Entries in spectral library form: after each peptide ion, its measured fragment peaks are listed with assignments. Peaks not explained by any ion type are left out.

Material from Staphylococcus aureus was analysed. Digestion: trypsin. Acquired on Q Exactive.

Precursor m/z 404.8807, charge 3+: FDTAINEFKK
120.081(100) = Imm-F
129.102(17) = y1-18
130.086(5) = y1-17
145.097(11) = int TA-28
147.112(5) = y1
173.092(9) = int TA
189.087(10) = int DT-28
199.071(15) = int DT-18
217.082(7) = int DT
228.134(3) = int IN
235.107(17) = a2
244.092(9) = int NE
257.196(4) = y2-18
263.102(16) = b2
270.108(24) = int DTA-18
275.207(10) = y2
276.170(12) = int FK
288.118(7) = int DTA
333.184(2) = y5(2+)
346.139(10) = b3-18
357.176(5) = int INE
364.150(9) = b3
391.160(13) = int NEF
417.176(10) = b4-18
422.275(17) = y3
428.212(5) = int AINE
435.187(4) = b4
466.762(3) = y8-18(2+)
504.244(3) = int INEF
530.261(3) = b5-18
551.317(14) = y4
647.349(3) = y5-18
648.333(14) = y5-17
665.360(71) = y5
760.429(3) = y6-18
761.417(5) = y6-17
778.444(58) = y6
832.452(2) = y7-17
849.481(47) = y7
950.528(11) = y8
1047.546(11) = y9-18
Posterior probability: 0.99

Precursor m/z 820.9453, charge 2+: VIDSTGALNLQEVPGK
147.112(6) = y1
185.164(31) = a2
204.134(9) = y2
213.159(12) = b2
283.176(3) = y3-18
286.103(5) = int DST-18
301.186(100) = y3
304.113(3) = int DST
328.186(15) = b3
341.217(2) = int LNL
357.176(4) = int QEV
400.254(12) = y4
415.218(3) = b4
469.275(3) = int LNLQ
485.234(5) = int NLQE
498.255(3) = b5-18
511.287(3) = y5-18
529.296(7) = y5
640.329(4) = y6-17
644.324(7) = b7
657.354(10) = y6
757.406(2) = b8
770.438(7) = y7
871.451(4) = b9
884.482(23) = y8
984.536(5) = b10
997.566(19) = y9
1068.608(8) = y10
1108.596(2) = y11-17
1125.624(35) = y11
1226.670(16) = y12
1241.632(6) = b12
1313.696(9) = y13
1340.698(3) = b13
1428.730(28) = y14
Posterior probability: 0.99

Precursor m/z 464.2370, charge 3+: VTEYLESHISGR
136.075(25) = Imm-Y
173.128(29) = a2
175.118(11) = y1
183.112(13) = b2-18
201.123(16) = b2
203.102(21) = int TE-28
231.097(35) = int TE
251.150(11) = int HI
265.117(26) = int EY-28
285.160(9) = y5(2+)
293.113(14) = int EY
319.171(41) = y3
393.198(8) = y7(2+)
394.162(16) = int TEY
406.197(9) = int EYL
432.256(41) = y4
569.313(32) = y5
595.793(17) = y10(2+)
656.346(95) = y6
767.382(16) = y7-18
785.388(85) = y7
898.472(100) = y8
1061.533(81) = y9
1172.566(31) = y10-18
1291.625(15) = y11
Posterior probability: 0.99